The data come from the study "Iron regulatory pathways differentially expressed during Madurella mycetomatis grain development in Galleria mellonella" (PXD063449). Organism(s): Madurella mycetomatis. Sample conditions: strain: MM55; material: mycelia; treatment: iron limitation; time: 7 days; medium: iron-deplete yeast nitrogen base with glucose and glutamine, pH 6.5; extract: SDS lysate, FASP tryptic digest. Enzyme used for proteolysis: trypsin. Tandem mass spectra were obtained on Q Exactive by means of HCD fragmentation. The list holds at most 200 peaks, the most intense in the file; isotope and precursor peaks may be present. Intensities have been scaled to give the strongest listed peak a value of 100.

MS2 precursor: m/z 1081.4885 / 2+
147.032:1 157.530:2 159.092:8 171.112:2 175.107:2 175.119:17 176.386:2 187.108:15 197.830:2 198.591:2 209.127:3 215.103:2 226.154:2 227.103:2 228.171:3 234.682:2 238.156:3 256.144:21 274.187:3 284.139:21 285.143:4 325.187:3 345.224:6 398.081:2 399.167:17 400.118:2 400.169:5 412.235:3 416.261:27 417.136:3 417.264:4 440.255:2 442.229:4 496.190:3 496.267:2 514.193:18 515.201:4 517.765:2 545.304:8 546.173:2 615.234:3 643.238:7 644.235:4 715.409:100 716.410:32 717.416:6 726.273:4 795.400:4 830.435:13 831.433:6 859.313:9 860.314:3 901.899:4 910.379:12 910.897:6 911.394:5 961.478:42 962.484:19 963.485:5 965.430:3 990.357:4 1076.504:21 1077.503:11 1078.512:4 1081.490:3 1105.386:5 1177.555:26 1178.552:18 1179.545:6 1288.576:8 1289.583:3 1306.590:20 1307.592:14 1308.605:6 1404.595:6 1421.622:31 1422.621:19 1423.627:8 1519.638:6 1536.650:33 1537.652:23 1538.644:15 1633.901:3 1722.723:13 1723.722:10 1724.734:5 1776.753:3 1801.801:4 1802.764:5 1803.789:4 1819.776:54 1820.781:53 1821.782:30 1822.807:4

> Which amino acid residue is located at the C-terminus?
Arginine, symbol R.

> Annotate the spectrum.
175.119 -> y(1), 274.187 -> y(2), 345.224 -> y(3), 416.261 -> y(4), 545.304 -> y(5), 715.409 -> y(7), 830.435 -> y(8), 961.478 -> y(9), 1076.504 -> y(10), 1177.555 -> y(11), 1306.590 -> y(12), 1421.622 -> y(13), 1536.650 -> y(14), 1722.723 -> y(15), 1819.776 -> y(16), 215.103 -> b(2), 440.255 -> b(4), 1288.576 -> y(12)-H2O, 1404.595 -> y(13)-NH3, 1802.764 -> y(16)-NH3, 965.430 -> y(17)-H2O(2+), 325.187 -> b(3)-H2O, 187.108 -> a(2), 1081.490 -> parent(2+), 171.112 -> internal GL, 226.154 -> internal KP, 228.171 -> internal VK, 256.144 -> internal PW-CO, 284.139 -> internal PW, 399.167 -> internal PWD, 412.235 -> internal KPW, 514.193 -> internal PWDD, 643.238 -> internal PWDDE, 159.092 -> imm(W), 285.143 -> internal PW+i, 400.169 -> internal PWD+i, 417.264 -> y(4)+i, 515.201 -> internal PWDD+i, 716.410 -> y(7)+i, 717.416 -> y(7)+2i, 831.433 -> y(8)+i, 962.484 -> y(9)+i, 963.485 -> y(9)+2i, 1077.503 -> y(10)+i, 1078.512 -> y(10)+2i, 1178.552 -> y(11)+i, 1289.583 -> y(12)-H2O+i, 1307.592 -> y(12)+i, 1308.605 -> y(12)+2i, 1422.621 -> y(13)+i, 1423.627 -> y(13)+2i, 1537.652 -> y(14)+i, 1538.644 -> y(14)+2i, 1723.722 -> y(15)+i, 1724.734 -> y(15)+2i, 1820.781 -> y(16)+i, 1821.782 -> y(16)+2i

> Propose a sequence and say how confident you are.
#1 DVKPWDDETDMDGLEAAVR [99%]